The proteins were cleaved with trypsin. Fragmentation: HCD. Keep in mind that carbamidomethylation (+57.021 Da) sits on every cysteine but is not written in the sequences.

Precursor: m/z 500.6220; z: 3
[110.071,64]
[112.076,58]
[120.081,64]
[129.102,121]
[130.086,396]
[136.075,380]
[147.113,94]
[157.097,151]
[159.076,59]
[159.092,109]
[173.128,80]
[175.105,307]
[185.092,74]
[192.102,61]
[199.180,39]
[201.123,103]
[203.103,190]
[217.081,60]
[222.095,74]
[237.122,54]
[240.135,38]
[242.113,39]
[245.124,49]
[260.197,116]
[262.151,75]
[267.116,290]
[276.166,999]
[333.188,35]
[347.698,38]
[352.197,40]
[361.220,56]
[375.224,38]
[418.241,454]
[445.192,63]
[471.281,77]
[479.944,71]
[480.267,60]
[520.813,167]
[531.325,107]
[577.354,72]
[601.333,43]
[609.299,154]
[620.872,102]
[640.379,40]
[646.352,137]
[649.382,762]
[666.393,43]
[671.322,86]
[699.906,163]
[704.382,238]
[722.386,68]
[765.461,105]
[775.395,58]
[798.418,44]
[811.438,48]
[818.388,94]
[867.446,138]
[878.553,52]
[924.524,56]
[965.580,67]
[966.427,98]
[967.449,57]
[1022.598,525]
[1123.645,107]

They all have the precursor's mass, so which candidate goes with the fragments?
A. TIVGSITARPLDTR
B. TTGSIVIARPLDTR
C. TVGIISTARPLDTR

Result: B, TTGSIVIARPLDTR. b and y ion matches: 3 for A, 9 for B and 4 for C.

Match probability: 99%
Annotation: 276.166 is y2; 601.333 is y5; 471.281 is y8++; 520.813 is y9++; 577.354 is y10++; 620.872 is y11++; 649.382 is y12++; 699.906 is y13++; 203.103 is b2; 811.438 is y7-NH3; 924.524 is y8-NH3; 640.379 is y12-H2O++; 185.092 is b2-H2O; 242.113 is b3-H2O; 175.105 is a2; 159.076 is int. TG; 173.128 is int. SI-CO; 201.123 is int. SI; 217.081 is int. DT
Probably co-isolated: ITHQELEDLGVSR [z=3] - 262.151 is y2; 352.197 is b3; 361.220 is y3; 418.241 is y4; 531.325 is y5; 609.299 is b5; 646.352 is y6; 722.386 is b6; 775.395 is y7